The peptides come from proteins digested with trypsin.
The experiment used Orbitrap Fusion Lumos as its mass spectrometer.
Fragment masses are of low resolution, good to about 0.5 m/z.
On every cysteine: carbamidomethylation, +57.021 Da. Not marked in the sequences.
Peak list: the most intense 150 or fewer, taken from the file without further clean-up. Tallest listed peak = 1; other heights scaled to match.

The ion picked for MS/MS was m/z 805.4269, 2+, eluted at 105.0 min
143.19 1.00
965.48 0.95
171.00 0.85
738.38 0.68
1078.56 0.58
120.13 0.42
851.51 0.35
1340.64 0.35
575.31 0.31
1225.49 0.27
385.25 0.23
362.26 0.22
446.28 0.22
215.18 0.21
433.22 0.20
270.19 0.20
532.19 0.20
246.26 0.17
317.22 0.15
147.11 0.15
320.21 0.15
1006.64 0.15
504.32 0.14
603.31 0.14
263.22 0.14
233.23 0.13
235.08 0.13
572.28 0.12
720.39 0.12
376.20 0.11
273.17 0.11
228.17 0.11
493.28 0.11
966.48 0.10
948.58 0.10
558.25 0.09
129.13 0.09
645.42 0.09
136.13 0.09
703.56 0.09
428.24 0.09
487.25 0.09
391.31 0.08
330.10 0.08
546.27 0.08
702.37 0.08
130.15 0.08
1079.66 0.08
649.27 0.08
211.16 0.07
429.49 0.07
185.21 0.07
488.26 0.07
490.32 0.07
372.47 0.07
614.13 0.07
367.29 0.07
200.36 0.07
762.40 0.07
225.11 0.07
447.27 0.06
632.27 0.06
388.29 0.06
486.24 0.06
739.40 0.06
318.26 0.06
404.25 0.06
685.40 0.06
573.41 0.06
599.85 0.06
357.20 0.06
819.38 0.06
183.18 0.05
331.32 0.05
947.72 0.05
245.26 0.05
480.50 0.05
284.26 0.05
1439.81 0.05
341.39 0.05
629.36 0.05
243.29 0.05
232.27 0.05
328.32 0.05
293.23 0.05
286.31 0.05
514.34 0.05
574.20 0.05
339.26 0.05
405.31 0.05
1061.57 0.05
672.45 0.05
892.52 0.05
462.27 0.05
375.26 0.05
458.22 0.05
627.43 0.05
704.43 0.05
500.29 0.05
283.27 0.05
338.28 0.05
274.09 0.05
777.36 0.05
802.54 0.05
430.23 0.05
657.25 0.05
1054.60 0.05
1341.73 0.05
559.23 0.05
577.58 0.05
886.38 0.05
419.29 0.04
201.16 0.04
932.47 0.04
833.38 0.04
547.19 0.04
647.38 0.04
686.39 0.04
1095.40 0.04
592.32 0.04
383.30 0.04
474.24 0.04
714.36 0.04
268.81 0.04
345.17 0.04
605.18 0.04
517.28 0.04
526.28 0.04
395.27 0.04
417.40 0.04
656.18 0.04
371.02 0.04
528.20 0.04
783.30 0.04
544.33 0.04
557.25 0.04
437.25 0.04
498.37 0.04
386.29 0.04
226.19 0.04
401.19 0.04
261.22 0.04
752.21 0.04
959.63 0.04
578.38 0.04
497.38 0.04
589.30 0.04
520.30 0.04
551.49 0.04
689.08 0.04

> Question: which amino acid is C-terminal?
K (lysine).

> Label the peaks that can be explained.
ion	m/z
y(1)	147.11
y(2)	246.26
y(3)	317.22
y(4)	446.28
y(5)	575.31
y(6)	738.38
y(7)	851.51
y(8)	965.48
y(9)	1078.56
y(11)	1340.64
y(12)	1439.81
b(2)	171.00
b(3)	270.19
b(4)	385.25
b(5)	532.19
b(6)	645.42
y(1)-H2O	129.13
y(2)-H2O	228.17
y(4)-H2O	428.24
y(5)-NH3	558.25
y(9)-NH3	1061.57
b(4)-H2O	367.29
b(5)-H2O	514.34
b(6)-H2O	627.43
a(2)	143.19
a(4)	357.20
a(5)	504.32
y(6)-H2O or y(12)++	720.39
immonium F	120.13
immonium Y	136.13
b(4) iso1	386.29
y(4) iso1	447.27
y(5)-NH3 iso1	559.23
y(6) iso1	739.40
y(8) iso1	966.48
y(9) iso1	1079.66
y(11) iso1	1341.73

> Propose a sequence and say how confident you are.
GIVDFLNLYEEAVK
ID confidence: 0.99
Competing matches: none close

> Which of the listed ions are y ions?
y1, y2, y3, y4, y5, y6, y7, y8, y9, y11 and y12.